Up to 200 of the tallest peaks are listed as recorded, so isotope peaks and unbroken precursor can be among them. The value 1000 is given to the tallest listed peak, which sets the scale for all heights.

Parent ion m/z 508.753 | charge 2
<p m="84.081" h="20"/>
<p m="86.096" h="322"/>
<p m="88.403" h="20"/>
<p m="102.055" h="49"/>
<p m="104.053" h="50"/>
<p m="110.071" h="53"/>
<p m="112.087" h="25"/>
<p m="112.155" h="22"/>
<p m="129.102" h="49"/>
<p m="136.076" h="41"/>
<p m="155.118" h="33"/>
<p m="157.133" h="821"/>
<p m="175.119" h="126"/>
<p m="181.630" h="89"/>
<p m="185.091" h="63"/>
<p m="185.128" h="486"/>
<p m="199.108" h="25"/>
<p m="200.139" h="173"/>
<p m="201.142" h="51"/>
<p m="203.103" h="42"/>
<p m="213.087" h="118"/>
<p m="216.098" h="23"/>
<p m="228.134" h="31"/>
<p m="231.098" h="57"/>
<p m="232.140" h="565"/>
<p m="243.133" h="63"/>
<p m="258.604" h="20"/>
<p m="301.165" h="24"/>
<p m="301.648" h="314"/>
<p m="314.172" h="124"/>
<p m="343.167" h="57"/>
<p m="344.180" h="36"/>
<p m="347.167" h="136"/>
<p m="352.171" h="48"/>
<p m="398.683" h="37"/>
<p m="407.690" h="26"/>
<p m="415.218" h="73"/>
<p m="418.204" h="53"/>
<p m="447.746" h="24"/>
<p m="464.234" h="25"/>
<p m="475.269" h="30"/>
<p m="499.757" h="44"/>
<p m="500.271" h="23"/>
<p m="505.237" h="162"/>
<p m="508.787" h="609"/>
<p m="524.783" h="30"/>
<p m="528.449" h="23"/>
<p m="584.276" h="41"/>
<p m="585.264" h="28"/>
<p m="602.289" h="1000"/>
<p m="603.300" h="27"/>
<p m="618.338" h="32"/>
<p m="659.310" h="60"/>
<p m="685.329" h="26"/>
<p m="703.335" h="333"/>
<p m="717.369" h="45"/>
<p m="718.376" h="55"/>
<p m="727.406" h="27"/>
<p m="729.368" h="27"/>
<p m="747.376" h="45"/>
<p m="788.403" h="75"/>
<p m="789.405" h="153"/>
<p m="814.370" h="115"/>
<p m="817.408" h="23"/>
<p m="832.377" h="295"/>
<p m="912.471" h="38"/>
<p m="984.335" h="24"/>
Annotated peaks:
y(1)	175.119
y(2)	232.140
y(3)	347.167
y(4)	418.204
y(5)	505.237
y(6)	602.289
y(6)^2	301.648
y(7)	703.335
y(7)^2	352.171
y(8)	832.377
b(2)	185.128
b(3)	314.172
b(4)	415.218
y(6)-H2O	584.276
y(6)-NH3	585.264
y(7)-H2O	685.329
y(7)-H2O^2	343.167
y(8)-H2O	814.370
y(8)-H2O^2	407.690
y(9)-H2O^2	464.234
a(2)	157.133
internal PS	185.091
internal TP	199.108
internal ET-CO	203.103
internal ET-H2O	213.087
internal ET	231.098
internal LE	243.133
internal LET	344.180
immonium L/I	86.096
immonium E	102.055
immonium R-NH3	112.087
Candidate peptides: {"ALETPSAN(deam)GR": 0.99}
PTMs: deamidation on N8
Theoretical neutral mass: 1015.4934 Da
Stretches of unproven order: A1-L2

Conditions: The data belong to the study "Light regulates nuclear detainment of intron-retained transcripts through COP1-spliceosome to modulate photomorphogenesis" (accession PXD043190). The sample originates from Arabidopsis thaliana. The protein sample was treated with trypsin for digestion. How were the spectra acquired? On Orbitrap Fusion, using HCD.